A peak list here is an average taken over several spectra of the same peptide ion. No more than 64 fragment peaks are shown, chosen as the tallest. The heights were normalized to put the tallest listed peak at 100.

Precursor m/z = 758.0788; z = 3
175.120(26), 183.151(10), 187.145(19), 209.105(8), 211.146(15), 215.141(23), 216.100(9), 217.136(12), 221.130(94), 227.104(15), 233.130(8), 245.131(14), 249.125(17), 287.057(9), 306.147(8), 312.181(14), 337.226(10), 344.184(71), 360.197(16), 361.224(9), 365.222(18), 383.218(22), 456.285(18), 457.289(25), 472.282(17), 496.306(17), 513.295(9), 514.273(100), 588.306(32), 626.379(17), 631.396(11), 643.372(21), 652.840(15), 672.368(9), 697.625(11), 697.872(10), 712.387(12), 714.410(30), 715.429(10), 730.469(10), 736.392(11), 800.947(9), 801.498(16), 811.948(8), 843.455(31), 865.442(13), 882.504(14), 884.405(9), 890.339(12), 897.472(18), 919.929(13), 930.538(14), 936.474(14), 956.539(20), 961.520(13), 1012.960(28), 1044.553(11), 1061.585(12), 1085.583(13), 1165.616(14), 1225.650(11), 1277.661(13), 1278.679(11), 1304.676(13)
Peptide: LTEKAEPLISEMEAVINKTR, probability 99%
Modifications: none
Monoisotopic mass: 2271.2144 Da
Matched intensity: 27%
Bond coverage: 12 of 19
Protein match: Transcriptional regulator SlyA (slyA, P0A8W2)
Residues: 92-111
Marked peaks:
| m/z | ion |
|---|---|
| 175.120 | y1 |
| 631.396 | y5 |
| 730.469 | y6 |
| 801.498 | y7 |
| 930.538 | y8 |
| 1061.585 | y9 |
| 1277.661 | y11 |
| 800.947 | y14^2 |
| 215.141 | b2 |
| 344.184 | b3 |
| 472.282 | b4 |
| 672.368 | b6 |
| 882.504 | b8 |
| 736.392 | b13^2 |
| 1044.553 | y9-NH3 |
| 956.539 | y17-NH3^2 |
| 187.145 | a2 |
| 1278.679 | y11 isotope |

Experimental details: The sample was sourced from Escherichia coli. Fragmentation by HCD.